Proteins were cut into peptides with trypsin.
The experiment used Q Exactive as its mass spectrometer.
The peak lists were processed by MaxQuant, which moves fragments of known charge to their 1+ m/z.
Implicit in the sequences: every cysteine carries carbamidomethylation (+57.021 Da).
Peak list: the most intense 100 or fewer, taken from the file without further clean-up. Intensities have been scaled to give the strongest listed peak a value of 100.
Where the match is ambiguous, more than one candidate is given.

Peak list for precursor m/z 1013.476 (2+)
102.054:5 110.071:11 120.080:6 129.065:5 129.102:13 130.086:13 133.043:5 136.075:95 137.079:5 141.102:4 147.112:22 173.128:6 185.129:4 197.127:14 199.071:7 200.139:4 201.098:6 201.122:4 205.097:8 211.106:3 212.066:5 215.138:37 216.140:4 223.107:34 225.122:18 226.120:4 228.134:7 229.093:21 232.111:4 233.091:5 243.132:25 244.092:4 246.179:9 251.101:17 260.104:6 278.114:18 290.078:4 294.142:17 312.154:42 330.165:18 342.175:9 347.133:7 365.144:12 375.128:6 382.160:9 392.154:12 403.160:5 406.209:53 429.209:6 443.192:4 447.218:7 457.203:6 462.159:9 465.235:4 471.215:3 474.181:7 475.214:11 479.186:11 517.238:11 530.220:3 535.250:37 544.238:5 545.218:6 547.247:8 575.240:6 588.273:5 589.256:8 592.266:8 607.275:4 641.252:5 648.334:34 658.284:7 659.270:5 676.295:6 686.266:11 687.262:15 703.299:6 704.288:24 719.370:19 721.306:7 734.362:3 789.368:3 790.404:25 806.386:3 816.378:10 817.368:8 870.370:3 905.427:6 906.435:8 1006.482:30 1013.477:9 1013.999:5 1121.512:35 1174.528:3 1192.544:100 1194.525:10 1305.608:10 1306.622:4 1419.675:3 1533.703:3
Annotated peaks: 147.112 -> y1 +K, 246.179 -> y2 +V, 406.209 -> y3 +C, 535.250 -> y4 +E, 648.334 -> y5 +L, 719.370 -> y6 +A, 790.404 -> y7 +A, 1006.482 -> y9 +TD, 1192.544 -> y11 +AD, 1419.675 -> y13 +NI, 1533.703 -> y14 +N, 243.132 -> b2 +EL, 330.165 -> b3 +S, 607.275 -> b5 +YN, 721.306 -> b6 +N, 905.427 -> b8 +IA, 1121.512 -> b10 +DT, 129.102 -> y1-H2O, 130.086 -> y1-NH3, 517.238 -> y4-H2O, 1174.528 -> y11-H2O, 225.122 -> b2-H2O, 312.154 -> b3-H2O, 475.214 -> b4-H2O, 589.256 -> b5-H2O, 703.299 -> b6-H2O, 704.288 -> b6-NH3, 816.378 -> b7-H2O, 817.368 -> b7-NH3, 102.054 -> a1, 215.138 -> a2, 173.128 -> int. LS-CO, 185.129 -> int. IA, 200.139 -> int. NI-CO, 201.098 -> int. NN-CO, 201.122 -> int. LS, 223.107 -> int. SY-CO, 228.134 -> int. NI, 229.093 -> int. NN, 232.111 -> int. CV-CO, 233.091 -> int. SY-H2O, 251.101 -> int. SY, 260.104 -> int. CV, 278.114 -> int. YN, 290.078 -> int. EC, 342.175 -> int. NNI, 347.133 -> int. SYN-H2O, 365.144 -> int. SYN, 392.154 -> int. YNN, 403.160 -> int. LEC, 479.186 -> int. SYNN, 133.043 -> imm C(cam), 136.075 -> imm Y, 137.079 -> imm Y isotope, 216.140 -> a2 isotope
Peptide call: ELSYNNIADTDAALECVK (high)
PTMs: only the fixed ones
Formula: C85H136N22O33S
Calculated mass: 2024.9361 Da
Intensity explained: 76%
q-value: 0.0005
Measured neutral mass: 2024.937 Da
Stretches of unproven order: E1-L2